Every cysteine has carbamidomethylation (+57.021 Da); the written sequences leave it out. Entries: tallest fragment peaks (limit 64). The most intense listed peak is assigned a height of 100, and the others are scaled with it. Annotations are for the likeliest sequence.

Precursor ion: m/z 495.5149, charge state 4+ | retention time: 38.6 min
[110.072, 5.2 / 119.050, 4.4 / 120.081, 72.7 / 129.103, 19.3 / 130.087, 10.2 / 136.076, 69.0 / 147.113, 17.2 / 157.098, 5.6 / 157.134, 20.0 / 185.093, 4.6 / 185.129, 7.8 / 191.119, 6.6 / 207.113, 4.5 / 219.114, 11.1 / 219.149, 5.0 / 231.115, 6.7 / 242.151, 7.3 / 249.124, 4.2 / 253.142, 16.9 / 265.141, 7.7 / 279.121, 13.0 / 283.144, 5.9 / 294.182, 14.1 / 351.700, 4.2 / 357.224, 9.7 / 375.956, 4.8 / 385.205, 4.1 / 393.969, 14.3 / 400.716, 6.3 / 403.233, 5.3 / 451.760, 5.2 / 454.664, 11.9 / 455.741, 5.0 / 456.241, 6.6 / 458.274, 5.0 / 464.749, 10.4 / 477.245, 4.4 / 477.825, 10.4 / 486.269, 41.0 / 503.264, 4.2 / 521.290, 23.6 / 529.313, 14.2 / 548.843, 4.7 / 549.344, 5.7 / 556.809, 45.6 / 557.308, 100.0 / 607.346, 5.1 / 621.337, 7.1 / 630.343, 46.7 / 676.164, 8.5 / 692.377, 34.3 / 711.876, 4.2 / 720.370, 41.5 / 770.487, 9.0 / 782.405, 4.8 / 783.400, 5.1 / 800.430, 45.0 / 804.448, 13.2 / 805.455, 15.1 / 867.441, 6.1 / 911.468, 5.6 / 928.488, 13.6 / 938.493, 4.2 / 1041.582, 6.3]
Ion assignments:
147.113,y1
800.430,y7
400.716,y7^2
928.488,y8
464.749,y8^2
1041.582,y9
521.290,y9^2
556.809,y10^2
630.343,y11^2
711.876,y12^2
357.224,b3
486.269,b4
557.308,b5
720.370,b6
867.441,b7
129.103,y1-H2O
130.087,y1-NH3
783.400,y7-NH3
911.468,y8-NH3
455.741,y8-H2O^2
621.337,y11-H2O^2
458.274,a4
529.313,a5
692.377,a6
157.098,internal PS-CO
157.134,internal AI-CO
185.093,internal PS
185.129,internal AI
191.119,internal FA-CO
219.114,internal FA
242.151,internal IQ
120.081,F immonium
136.076,Y immonium
Potential peptides:
1. RSLEAYFAIQPRPSSEK | very strong, 99%
Elemental formula: C88H139N25O27
Calculated monoisotopic mass: 1978.0272 Da
Matched intensity: 76%
Cleavages seen: 9 of 16
Observed mass: 1978.030 Da
Stretches of unproven order: R1-L3, P11-E16

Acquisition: The sample material stems from Homo sapiens. Enzyme used for proteolysis: trypsin. Fragmentation type: HCD.